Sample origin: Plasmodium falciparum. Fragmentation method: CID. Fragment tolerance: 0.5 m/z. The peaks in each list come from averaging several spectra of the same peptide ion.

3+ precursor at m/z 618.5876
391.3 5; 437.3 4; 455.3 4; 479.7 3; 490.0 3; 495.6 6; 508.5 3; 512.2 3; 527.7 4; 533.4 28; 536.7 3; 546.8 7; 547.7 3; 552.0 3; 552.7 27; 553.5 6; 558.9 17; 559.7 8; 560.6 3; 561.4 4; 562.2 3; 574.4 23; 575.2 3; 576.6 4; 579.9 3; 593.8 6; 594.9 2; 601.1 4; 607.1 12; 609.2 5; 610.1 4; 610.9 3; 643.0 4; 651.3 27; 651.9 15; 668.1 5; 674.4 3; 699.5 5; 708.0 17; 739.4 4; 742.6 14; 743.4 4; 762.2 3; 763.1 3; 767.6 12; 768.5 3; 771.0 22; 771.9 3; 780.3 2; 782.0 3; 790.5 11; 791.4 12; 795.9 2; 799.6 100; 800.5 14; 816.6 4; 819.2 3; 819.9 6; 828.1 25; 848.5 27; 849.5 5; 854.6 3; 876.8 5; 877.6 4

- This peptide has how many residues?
  17 residues.

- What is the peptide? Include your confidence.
  TGGGS(ph)LDNNNTSHQPM(ox)K
Confidence in the match: near certain

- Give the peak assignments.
    391.3 y3
  455.3 b6-H3PO4
  651.3 y11^2+
  708.0 y12^2+
  742.6 y13-H3PO4^2+
  771.0 y14-H3PO4^2+
  791.4 y13^2+
  799.6 y15-H3PO4^2+
  828.1 y16-H3PO4^2+
  848.5 y15^2+